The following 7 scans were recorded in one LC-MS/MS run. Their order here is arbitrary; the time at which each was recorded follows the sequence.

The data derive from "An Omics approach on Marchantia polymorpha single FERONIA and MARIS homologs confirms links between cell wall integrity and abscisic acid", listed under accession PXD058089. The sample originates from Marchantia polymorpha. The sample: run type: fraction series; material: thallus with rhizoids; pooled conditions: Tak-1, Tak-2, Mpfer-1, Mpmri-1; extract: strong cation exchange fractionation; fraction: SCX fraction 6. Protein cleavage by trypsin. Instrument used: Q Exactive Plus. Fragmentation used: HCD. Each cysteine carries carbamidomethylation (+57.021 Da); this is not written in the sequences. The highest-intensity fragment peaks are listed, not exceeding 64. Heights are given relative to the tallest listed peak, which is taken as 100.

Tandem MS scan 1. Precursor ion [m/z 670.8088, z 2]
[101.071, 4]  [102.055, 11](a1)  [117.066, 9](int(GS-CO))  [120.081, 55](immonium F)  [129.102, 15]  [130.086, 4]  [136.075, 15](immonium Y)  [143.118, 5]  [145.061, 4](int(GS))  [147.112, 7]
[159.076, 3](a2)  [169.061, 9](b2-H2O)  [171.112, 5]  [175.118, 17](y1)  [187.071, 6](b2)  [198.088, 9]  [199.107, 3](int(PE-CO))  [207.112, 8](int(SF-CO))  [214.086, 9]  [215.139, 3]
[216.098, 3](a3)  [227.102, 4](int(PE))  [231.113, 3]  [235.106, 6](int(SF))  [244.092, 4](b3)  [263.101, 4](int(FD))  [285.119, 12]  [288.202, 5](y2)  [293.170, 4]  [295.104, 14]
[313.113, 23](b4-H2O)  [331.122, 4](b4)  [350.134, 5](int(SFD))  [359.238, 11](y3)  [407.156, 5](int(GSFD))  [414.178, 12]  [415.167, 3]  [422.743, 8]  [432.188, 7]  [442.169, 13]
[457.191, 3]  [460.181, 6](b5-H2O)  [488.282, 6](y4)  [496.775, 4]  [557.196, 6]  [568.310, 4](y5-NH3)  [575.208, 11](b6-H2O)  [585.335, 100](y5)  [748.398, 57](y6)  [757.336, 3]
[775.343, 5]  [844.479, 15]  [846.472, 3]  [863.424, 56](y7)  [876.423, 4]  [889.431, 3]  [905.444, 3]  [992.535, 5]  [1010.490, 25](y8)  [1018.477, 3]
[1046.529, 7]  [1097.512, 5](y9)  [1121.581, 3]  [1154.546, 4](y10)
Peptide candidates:
1. EGGSFDYPEALR	99%
Recorded at 69.2 min

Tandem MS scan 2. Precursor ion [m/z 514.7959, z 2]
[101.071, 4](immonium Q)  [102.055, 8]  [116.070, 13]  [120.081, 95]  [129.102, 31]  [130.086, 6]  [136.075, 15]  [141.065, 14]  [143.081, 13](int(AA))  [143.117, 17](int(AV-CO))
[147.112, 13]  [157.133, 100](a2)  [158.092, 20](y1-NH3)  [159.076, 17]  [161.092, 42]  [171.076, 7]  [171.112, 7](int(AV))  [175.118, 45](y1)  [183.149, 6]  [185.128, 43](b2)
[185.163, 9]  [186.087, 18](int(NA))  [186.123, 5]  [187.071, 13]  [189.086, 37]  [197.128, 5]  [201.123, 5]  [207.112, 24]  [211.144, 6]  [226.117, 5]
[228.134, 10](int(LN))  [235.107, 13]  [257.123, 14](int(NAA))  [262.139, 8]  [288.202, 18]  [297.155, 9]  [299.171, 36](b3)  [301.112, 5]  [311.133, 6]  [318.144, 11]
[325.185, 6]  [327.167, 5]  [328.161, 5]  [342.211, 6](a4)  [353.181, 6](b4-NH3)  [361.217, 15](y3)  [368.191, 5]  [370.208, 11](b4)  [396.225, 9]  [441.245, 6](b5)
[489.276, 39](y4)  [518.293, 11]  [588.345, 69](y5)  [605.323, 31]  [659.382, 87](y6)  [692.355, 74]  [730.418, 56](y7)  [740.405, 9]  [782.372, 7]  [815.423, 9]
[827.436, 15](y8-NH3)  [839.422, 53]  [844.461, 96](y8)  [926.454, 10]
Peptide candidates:
1. ALNAAVQSVR	99%
Recorded at 37.8 min

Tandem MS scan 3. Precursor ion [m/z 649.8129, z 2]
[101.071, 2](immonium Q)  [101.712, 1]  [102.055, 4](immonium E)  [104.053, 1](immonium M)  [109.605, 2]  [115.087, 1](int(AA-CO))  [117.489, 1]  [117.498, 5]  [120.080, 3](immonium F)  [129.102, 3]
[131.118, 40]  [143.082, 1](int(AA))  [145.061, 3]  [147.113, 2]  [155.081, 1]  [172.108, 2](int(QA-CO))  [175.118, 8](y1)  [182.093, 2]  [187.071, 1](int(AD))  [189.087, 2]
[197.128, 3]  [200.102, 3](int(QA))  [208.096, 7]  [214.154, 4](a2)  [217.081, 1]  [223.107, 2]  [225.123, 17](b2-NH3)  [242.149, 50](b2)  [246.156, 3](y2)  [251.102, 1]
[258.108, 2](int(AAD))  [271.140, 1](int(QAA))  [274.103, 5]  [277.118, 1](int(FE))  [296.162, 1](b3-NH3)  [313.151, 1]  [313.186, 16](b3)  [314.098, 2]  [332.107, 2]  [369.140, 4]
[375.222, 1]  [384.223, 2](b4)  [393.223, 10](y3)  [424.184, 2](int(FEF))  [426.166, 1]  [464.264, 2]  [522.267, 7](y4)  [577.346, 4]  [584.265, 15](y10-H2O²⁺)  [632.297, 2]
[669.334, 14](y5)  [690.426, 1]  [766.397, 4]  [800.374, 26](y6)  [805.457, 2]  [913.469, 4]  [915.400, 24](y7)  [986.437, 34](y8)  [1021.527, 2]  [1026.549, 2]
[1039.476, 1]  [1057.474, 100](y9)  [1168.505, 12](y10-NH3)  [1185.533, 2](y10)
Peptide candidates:
1. LQAADMFEFAR	99%
Recorded at 82.8 min

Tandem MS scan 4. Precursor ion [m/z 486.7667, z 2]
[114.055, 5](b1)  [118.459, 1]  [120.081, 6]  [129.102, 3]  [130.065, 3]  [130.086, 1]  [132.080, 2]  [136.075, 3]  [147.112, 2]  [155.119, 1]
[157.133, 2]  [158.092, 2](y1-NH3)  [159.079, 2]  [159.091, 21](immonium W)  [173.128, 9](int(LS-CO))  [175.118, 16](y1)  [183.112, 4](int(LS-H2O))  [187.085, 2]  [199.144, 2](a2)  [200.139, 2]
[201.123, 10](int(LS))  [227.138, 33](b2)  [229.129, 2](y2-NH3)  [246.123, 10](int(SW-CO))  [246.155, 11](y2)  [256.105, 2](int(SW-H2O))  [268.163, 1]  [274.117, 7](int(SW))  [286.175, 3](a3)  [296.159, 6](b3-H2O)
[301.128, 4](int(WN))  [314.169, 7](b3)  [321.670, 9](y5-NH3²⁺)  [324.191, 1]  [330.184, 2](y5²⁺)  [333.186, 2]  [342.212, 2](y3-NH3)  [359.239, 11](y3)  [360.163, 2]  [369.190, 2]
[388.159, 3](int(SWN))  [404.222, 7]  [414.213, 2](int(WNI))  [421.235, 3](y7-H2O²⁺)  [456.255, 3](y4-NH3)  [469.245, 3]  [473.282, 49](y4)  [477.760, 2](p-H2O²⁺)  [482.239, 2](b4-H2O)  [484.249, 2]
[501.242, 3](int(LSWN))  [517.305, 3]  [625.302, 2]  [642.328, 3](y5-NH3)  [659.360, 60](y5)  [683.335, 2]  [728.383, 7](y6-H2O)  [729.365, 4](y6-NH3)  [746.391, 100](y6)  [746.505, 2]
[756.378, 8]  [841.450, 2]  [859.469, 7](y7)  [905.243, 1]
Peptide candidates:
1. [+42.0106]-ALSWNIAR	99%
Recorded at 84.3 min

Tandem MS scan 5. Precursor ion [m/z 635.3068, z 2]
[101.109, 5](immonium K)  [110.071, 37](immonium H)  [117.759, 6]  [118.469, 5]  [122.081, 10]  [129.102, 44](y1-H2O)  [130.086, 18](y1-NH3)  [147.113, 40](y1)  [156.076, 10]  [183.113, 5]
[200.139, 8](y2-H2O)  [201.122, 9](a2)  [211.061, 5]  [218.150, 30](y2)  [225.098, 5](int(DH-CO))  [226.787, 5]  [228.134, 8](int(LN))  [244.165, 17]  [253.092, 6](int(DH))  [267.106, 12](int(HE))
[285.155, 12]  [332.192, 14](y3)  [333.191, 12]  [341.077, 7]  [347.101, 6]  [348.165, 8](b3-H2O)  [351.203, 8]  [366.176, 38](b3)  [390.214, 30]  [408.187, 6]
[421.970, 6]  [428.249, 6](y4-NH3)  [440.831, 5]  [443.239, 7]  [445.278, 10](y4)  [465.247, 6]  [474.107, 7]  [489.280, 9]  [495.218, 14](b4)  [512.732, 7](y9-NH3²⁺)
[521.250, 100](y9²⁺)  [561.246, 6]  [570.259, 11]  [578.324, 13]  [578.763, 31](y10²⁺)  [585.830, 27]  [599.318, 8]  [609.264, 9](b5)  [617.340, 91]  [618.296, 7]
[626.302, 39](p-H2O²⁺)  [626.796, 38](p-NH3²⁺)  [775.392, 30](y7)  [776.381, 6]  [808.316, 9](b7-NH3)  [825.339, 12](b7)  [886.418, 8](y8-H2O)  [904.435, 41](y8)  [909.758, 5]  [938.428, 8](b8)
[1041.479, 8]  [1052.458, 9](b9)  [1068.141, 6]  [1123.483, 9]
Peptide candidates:
1. LDHENSELNAK	99%
Recorded at 17.6 min

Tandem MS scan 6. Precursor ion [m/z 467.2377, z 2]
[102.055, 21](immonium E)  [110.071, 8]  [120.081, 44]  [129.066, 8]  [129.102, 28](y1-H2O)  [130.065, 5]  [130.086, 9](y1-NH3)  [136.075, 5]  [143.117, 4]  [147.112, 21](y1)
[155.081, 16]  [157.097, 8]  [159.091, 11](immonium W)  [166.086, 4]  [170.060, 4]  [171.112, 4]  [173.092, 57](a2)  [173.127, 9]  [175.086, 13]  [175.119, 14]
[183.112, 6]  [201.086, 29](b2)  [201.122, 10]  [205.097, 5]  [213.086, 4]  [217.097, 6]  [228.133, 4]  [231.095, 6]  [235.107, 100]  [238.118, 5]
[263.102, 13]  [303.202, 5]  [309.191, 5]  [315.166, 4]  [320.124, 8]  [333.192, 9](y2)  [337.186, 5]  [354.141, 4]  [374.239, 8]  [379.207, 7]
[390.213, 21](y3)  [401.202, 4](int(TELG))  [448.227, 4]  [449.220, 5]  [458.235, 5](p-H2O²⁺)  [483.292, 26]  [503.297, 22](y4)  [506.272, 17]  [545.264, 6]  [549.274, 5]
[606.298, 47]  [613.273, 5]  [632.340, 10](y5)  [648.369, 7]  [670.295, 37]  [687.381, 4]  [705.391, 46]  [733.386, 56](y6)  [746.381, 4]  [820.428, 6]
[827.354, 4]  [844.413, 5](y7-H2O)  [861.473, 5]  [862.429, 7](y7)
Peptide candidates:
1. AETELGWK	99%
Probable co-eluting peptide: DFGM[+15.9949]SGFR, charge 2, m/z 466.70; its peaks: 175.12 = y1, 263.10 = b2, 320.12 = b3, 379.21 = y3, 613.27 = y5, 670.30 = y6
Recorded at 44.6 min

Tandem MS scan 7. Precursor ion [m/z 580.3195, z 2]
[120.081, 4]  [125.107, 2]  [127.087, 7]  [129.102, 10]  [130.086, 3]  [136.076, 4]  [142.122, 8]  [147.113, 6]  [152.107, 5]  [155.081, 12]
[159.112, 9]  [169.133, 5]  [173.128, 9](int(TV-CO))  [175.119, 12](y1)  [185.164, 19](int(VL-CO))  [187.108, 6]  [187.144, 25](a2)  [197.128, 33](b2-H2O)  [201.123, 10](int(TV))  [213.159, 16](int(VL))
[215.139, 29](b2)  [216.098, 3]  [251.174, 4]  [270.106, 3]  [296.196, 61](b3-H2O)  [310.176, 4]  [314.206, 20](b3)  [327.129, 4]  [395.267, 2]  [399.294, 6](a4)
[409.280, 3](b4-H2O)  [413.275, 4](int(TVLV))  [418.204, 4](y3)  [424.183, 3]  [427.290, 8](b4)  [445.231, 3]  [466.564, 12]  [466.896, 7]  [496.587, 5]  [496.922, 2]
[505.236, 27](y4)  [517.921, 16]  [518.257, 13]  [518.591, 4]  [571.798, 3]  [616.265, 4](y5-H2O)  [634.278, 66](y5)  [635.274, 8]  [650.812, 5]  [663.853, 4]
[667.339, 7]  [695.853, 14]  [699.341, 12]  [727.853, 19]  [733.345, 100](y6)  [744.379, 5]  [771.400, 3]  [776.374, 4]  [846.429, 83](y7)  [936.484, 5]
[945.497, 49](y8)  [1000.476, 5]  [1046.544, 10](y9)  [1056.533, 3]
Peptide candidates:
1. LTVLVESNER	99%
Recorded at 51.4 min